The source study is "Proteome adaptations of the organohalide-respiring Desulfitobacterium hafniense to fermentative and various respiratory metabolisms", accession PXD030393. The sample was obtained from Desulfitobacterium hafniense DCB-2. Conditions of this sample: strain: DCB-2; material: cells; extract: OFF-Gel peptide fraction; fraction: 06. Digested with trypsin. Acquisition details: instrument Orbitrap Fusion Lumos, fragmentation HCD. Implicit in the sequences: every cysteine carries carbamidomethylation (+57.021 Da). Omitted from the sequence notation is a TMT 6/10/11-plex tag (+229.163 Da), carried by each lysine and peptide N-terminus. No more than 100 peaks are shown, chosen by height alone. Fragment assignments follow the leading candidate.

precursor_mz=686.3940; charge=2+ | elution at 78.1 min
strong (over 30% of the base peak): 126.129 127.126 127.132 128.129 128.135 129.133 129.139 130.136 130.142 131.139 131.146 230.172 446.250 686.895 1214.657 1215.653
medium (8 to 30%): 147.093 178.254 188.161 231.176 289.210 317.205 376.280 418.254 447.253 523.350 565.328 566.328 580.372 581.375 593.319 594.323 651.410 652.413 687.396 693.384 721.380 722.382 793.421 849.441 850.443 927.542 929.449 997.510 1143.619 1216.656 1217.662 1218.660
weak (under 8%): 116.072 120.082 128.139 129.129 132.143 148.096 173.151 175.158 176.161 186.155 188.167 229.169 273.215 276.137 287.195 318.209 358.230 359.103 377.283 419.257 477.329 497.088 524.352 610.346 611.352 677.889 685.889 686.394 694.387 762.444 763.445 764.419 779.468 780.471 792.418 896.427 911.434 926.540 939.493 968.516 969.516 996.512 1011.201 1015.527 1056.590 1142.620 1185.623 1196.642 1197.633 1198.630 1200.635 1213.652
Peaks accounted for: 376.28 (y1); 523.35 (y2); 580.37 (y3); 651.41 (y4); 779.47 (y5); 926.54 (y6); 317.21 (b1); 446.25 (b2); 593.32 (b3); 721.38 (b4); 792.42 (b5); 849.44 (b6); 996.51 (b7); 762.44 (y5-NH3); 289.21 (a1); 418.25 (a2); 565.33 (a3); 693.38 (a4); 764.42 (a5); 968.52 (a7); 686.39 (precursor 2+); 276.14 (int AGF); 120.08 (imm. F); 230.17 (intact tag); 126.13 (tag reporter); 127.13 (tag reporter); 127.13 (tag reporter); 128.13 (tag reporter); 128.14 (tag reporter); 128.14 (tag reporter); 129.13 (tag reporter); 129.13 (tag reporter); 129.14 (tag reporter); 130.14 (tag reporter); 130.14 (tag reporter); 131.14 (tag reporter); 131.15 (tag reporter); 132.14 (tag reporter 13C); 231.18 (intact tag 13C); 318.21 (b1 13C); 377.28 (y1 13C); 419.26 (a2 13C); 447.25 (b2 13C); 524.35 (y2 13C); 594.32 (b3 13C); 694.39 (a4 13C); 780.47 (y5 13C); 850.44 (b6 13C)
Sequences that fit: {"SEFQAGFK": "almost certain, 99%"}
PTMs: only the fixed ones
Formula: C58[13C]8H100N12[15N]2O17
Calculated monoisotopic mass: 1370.7600 Da
Precursor mass error: +9.8 ppm
Matched intensity: 71%
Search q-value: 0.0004
Protein match: DUF3800 domain-containing protein (Dhaf_2004, B8FRC6)
Position in protein: 141-148
Protein's organism: Desulfitobacterium hafniense
Order not fixed by the main ion series: none